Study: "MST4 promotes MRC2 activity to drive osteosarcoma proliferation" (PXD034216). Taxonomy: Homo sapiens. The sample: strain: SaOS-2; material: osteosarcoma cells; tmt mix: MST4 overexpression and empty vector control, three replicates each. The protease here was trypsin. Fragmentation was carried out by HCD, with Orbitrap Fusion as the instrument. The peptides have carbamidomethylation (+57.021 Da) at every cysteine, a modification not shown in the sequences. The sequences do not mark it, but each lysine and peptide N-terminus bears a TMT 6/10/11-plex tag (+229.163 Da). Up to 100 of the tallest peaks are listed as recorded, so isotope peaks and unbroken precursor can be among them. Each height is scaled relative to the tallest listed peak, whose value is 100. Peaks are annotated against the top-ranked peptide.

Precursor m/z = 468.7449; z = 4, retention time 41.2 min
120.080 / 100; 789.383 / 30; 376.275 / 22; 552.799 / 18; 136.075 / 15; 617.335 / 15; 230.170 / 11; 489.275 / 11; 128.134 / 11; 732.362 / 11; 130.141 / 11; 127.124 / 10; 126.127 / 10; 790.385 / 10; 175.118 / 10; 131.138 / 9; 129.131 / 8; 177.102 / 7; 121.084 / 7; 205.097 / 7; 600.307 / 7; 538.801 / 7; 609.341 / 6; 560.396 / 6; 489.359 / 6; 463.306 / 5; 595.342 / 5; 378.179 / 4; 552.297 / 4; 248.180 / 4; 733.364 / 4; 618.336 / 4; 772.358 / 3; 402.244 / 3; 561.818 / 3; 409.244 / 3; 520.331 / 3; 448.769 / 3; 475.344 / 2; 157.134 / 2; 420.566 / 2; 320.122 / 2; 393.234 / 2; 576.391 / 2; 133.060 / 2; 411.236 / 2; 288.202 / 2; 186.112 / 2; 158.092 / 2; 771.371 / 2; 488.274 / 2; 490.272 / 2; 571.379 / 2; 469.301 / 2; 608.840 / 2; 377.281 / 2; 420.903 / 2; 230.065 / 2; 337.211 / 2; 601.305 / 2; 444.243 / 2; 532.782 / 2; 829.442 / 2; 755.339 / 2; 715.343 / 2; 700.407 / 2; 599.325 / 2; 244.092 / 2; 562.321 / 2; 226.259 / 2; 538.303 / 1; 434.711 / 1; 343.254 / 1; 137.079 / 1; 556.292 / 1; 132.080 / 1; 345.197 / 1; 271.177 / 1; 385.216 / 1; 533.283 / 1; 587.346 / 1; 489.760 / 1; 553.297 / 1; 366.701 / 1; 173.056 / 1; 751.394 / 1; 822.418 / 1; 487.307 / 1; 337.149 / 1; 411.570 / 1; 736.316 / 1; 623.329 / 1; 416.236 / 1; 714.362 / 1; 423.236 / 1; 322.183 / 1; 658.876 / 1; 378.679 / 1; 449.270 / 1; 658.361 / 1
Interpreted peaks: 376.28 y(1) | 475.34 y(2) | 393.23 b(1) | 556.29 b(2) | 714.36 b(4) | 136.08 imm. Y | 230.17 intact tag | 126.13 reporter ion | 127.12 reporter ion | 128.13 reporter ion | 129.13 reporter ion | 130.14 reporter ion | 131.14 reporter ion | 137.08 imm. Y isotope | 377.28 y(1) isotope
First choice: YYTGNYDQYVK 90%
Formula: C82[13C]8H128N16[15N]2O25 | Monoisotopic mass: 1870.9507 Da | Bond coverage: 5 of 10 | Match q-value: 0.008 | Source protein: ATP-binding cassette sub-family F member 2 (ABCF2, Q9UG63) | Protein positions: 305-315 | Precursor neutral mass: 1870.950 Da